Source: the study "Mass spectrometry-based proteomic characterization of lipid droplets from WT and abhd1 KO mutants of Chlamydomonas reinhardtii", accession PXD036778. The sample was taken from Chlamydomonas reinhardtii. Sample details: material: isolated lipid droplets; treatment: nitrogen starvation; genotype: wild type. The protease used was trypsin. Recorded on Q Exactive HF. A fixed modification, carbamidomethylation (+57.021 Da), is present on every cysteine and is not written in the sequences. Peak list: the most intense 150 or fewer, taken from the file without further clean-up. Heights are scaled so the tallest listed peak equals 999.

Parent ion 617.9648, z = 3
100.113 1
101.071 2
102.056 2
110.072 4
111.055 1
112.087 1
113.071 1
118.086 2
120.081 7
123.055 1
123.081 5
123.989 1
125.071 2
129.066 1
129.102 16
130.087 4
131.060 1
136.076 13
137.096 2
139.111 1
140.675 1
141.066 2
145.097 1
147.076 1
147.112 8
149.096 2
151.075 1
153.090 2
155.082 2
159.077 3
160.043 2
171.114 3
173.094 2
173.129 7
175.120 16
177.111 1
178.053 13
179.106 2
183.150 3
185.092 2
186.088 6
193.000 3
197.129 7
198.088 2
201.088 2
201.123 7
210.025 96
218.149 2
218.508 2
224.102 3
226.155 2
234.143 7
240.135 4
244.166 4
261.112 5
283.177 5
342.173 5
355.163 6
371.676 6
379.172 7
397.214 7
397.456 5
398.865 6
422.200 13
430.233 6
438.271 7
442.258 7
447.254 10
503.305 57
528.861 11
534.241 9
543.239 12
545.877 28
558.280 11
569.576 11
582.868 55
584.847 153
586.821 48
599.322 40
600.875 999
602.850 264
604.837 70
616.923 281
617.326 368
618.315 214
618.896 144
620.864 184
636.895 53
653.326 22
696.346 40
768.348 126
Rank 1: VPLQEEM(+15.99)AGLDAANYSK [60%]
Neutral mass: 1850.873 Da
Peak identities:
Q immonium: 101.071
E immonium: 102.056
y1-H2O: 129.102
y1-NH3: 130.087
Y immonium: 136.076
y1: 147.112
b2: 197.129
y2: 234.143
y3: 397.214
b4: 438.271
y6: 653.326
b6: 696.346
y7: 768.348